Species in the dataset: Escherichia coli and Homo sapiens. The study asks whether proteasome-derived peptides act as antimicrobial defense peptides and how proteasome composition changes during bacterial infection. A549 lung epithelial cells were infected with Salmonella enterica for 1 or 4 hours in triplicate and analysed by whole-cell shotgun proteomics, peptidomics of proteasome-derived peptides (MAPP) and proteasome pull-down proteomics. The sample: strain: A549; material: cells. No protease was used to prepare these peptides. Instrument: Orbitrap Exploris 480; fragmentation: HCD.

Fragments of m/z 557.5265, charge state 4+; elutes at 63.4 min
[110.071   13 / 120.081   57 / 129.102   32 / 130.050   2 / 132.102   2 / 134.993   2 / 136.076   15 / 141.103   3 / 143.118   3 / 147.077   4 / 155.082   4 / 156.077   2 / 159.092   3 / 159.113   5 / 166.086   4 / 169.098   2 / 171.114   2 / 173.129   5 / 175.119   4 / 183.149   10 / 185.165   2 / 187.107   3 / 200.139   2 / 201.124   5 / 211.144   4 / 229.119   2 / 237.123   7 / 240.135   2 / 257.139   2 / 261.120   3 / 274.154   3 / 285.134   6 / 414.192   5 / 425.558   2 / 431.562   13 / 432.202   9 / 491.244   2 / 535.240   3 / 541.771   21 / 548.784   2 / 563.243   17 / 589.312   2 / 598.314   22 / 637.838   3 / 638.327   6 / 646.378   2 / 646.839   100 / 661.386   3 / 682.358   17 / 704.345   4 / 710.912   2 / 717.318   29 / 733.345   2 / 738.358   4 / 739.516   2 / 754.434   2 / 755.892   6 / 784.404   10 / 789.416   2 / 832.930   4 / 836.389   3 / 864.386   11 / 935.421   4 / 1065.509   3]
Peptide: HFFMPGFAPLTSRGSQQYR [very strong]
Precursor mass error: -1.1 ppm
Share of listed intensity explained: 77%
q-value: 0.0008
Observed mass: 2226.077 Da
Stretches of unproven order: H1-F2, S12-R13, G14-Y18
Peak identities: 110.071 (immonium H) | 120.081 (immonium F) | 136.076 (immonium Y) | 141.103 (internal AP-28) | 155.082 (internal PG) | 169.098 (internal AP) | 175.119 (y1) | 183.149 (internal PL-28) | 211.144 (internal PL) | 257.139 (a2) | 285.134 (b2) | 414.192 (b3-18) | 431.562 (y11^3) | 432.202 (b3) | 491.244 (y8^2) | 541.771 (y9^2) | 563.243 (b4) | 589.312 (y10-18^2) | 598.314 (y10^2) | 637.838 (y11-18^2) | 638.327 (y11-17^2) | 646.839 (y11^2) | 682.358 (y12^2) | 717.318 (b6) | 738.358 (y6) | 755.892 (y13^2) | 784.404 (y14^2) | 832.930 (y15^2) | 836.389 (a7) | 864.386 (b7) | 935.421 (b8) | 1065.509 (y9-17)